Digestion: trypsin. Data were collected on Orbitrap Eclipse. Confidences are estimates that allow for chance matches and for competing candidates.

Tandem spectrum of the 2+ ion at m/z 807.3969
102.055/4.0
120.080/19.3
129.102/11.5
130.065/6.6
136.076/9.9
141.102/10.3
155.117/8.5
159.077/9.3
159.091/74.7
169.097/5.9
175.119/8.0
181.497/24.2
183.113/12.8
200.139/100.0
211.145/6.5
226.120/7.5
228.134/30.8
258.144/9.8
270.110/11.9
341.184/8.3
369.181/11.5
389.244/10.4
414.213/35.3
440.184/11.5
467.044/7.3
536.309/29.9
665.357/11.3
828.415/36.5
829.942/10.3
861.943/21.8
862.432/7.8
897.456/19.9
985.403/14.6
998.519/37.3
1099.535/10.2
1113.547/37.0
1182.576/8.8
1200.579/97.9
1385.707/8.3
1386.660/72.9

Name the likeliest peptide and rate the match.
{"NLWSDGLYEFIEK": "99%"}

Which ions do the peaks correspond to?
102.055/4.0 [immonium E]
120.080/19.3 [immonium F]
129.102/11.5 [y1-H2O]
130.065/6.6 [?]
136.076/9.9 [immonium Y]
141.102/10.3 [?]
155.117/8.5 [?]
159.077/9.3 [?]
159.091/74.7 [immonium W]
169.097/5.9 [?]
175.119/8.0 [?]
181.497/24.2 [?]
183.113/12.8 [?]
200.139/100.0 [a2]
211.145/6.5 [?]
226.120/7.5 [?]
228.134/30.8 [b2]
258.144/9.8 [y2-H2O]
270.110/11.9 [?]
341.184/8.3 [?]
369.181/11.5 [?]
389.244/10.4 [y3]
414.213/35.3 [b3]
440.184/11.5 [internal-YEF]
467.044/7.3 [?]
536.309/29.9 [y4]
665.357/11.3 [y5]
828.415/36.5 [y6]
829.942/10.3 [?]
861.943/21.8 [?]
862.432/7.8 [?]
897.456/19.9 [?]
985.403/14.6 [?]
998.519/37.3 [y8]
1099.535/10.2 [?]
1113.547/37.0 [y9]
1182.576/8.8 [y10-H2O]
1200.579/97.9 [y10]
1385.707/8.3 [?]
1386.660/72.9 [y11]